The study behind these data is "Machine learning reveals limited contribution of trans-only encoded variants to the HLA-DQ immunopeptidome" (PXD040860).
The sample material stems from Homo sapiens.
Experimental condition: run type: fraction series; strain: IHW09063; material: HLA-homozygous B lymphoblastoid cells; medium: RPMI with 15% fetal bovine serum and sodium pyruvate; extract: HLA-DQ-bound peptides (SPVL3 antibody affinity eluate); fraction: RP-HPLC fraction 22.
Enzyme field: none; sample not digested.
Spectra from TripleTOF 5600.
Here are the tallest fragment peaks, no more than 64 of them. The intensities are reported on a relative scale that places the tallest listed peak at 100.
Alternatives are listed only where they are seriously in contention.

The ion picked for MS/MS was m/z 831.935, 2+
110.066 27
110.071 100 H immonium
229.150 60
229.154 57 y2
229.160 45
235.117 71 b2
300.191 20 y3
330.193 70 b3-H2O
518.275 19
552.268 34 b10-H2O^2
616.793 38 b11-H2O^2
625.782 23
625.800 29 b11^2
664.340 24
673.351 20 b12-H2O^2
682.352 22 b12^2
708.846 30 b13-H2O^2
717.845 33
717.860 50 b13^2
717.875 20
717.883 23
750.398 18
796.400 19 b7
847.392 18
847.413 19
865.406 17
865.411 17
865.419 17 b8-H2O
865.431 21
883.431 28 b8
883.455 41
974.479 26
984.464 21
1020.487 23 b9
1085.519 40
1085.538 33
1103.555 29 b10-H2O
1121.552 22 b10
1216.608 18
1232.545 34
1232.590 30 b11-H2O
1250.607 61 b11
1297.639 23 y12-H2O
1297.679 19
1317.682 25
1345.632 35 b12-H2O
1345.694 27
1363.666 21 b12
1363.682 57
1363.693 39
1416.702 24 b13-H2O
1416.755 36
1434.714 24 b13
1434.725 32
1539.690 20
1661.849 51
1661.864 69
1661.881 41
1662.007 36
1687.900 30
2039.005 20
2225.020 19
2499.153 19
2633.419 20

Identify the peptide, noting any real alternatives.
HPIDGYLSHTELAPL
Probability: 99%
Runners-up: none in contention

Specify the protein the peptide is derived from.
SPARC (SPARC, P09486), residues 241 to 255.

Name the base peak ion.
m/z 110.071 is labelled H immonium, which refers to the immonium ion of histidine.